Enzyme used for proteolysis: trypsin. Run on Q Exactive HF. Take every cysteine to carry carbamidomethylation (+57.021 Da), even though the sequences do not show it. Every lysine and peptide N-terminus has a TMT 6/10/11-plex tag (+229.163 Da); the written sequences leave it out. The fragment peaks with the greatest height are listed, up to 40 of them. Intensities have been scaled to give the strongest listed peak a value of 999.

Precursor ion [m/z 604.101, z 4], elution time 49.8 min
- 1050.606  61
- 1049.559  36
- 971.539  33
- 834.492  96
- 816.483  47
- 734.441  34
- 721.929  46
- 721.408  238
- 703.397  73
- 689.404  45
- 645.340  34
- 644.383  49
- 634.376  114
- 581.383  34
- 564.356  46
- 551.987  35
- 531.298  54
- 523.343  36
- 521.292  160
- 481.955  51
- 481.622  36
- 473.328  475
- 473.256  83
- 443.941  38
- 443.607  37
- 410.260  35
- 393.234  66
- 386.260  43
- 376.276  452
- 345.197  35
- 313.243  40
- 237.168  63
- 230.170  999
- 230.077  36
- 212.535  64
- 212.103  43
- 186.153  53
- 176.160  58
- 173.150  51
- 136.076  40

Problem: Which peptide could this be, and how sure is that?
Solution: YQLSIHKNPNASEPK
Assignment confidence: 0.99
Alternative assignments: -

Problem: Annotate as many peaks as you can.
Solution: 376.276 y1, 473.328 y2, 237.168 y2^2, 689.404 y4, 393.234 b1, 521.292 b2, 634.376 b3, 721.408 b4, 834.492 b5, 443.607 b7^3, 721.929 b8^2, 481.622 b8^3, 551.987 b10^3, 703.397 b4-H2O, 816.483 b5-H2O, 212.103 internal NP, 136.076 imm Y, 230.170 tag ion, 443.941 b7^3 M+1, 481.955 b8^3 M+1

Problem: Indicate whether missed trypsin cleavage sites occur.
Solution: The missed-cleavage count is 1, with no cut after K7.

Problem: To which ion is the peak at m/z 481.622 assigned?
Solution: The m/z 481.622 peak is b8^3, meaning the first 8 residues (YQLSIHKN), charge 3+.

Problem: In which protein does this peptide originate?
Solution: Sodium/potassium-transporting ATPase subunit alpha-1 (Atp1a1, Q8VDN2), residues 488 to 502.